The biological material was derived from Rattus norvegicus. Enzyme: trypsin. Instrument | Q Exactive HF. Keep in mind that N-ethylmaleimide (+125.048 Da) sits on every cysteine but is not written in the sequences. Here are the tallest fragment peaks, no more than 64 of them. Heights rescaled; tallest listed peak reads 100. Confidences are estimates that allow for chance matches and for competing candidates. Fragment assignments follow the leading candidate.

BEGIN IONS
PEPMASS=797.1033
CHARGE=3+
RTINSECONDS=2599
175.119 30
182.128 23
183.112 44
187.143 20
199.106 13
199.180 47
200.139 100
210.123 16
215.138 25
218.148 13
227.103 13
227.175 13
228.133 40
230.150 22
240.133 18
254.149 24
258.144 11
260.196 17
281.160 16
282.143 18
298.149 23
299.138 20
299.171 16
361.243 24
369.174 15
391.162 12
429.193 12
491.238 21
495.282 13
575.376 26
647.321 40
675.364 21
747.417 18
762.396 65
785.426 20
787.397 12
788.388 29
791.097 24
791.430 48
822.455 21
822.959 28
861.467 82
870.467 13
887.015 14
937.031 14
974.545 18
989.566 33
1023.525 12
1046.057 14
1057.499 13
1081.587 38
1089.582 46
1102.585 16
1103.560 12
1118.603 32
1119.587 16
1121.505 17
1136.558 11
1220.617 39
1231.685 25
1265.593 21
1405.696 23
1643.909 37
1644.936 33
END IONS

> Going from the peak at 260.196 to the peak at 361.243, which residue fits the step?
The residue matching the gap of 101.047 is threonine (T), residue mass 101.048.

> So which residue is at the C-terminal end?
That is lysine (K).

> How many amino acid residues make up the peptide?
Length: 22 residues.

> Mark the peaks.
260.196 [y2], 361.243 [y3], 575.376 [y5], 747.417 [y7], 861.467 [y8], 989.566 [y9], 495.282 [y9^2+], 1118.603 [y10], 1231.685 [y11], 1643.909 [y15], 822.455 [y15^2+], 937.031 [y17^2+], 1046.057 [y19^2+], 1081.587 [y20^2+], 228.133 [b2], 299.171 [b3], 210.123 [b2-18], 281.160 [b3-18], 282.143 [b3-17], 369.174 [b4-17], 200.139 [a2], 791.097 [p-18^3+], 791.430 [p-17^3+], 187.143 [internal TI-28], 199.106 [internal PT], 199.180 [internal II-28], 215.138 [internal TI], 227.175 [internal II], 230.150 [internal TK], 240.133 [internal EK-18], 258.144 [internal EK], 391.162 [internal ASMT], 822.959 [y15^2+ isotope]

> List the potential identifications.
QVASMTKPTTIIEKNGDTITIK - secure

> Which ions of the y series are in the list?
y2, y3, y5, y7, y8, y9, y10, y11, y15, y17, y19 and y20.

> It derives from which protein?
Fatty acid-binding protein, heart (Fabp3, P07483), residues 32 to 53.